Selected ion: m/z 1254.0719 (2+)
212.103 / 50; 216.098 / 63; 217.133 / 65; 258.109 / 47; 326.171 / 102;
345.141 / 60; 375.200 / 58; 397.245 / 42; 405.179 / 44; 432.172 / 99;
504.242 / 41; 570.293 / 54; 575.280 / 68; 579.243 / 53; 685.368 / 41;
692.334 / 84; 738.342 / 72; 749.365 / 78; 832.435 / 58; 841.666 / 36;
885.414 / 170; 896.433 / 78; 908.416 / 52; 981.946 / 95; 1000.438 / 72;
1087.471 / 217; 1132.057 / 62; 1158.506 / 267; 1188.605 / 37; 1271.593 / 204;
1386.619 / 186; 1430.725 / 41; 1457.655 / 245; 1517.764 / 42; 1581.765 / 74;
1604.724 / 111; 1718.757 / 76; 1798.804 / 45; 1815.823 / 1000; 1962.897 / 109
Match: ISSQEFPNFADLASDFYAEAER
Confidence in the match: 99%
Modifications: none; Molecular formula: C112H159N27O39; Precursor mass error: +0.2 ppm; Explained intensity: 78%; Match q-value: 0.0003; Protein match: Midasin (MDN1, Q12019); Protein's organism: Saccharomyces cerevisiae; Precursor neutral mass: 2506.129 Da
Assigned peaks: 375.20 = y(3); 504.24 = y(4); 575.28 = y(5); 738.34 = y(6); 885.41 = y(7); 1000.44 = y(8); 1087.47 = y(9); 1158.51 = y(10); 1271.59 = y(11); 1386.62 = y(12); 1457.66 = y(13); 1604.72 = y(14); 1718.76 = y(15); 1815.82 = y(16); 908.42 = y(16)^2+; 1962.90 = y(17); 981.95 = y(17)^2+; 1798.80 = y(16)-NH3; 212.10 = int PN; 216.10 = int SQ; 258.11 = int QE; 345.14 = int SQE; 405.18 = int QEF; 432.17 = int SSQE

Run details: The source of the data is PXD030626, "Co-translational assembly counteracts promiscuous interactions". The origin of the sample is Saccharomyces cerevisiae. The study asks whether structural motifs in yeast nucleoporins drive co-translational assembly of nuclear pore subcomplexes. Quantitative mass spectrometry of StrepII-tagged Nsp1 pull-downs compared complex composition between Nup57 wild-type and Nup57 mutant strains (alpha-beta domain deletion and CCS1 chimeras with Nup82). Conditions of this sample: material: affinity pull-down eluate. The proteins had been digested by trypsin. The experiment used Orbitrap Fusion Lumos as its mass spectrometer. Fragment m/z values are singly charged equivalents where a charge could be assigned, and as recorded otherwise.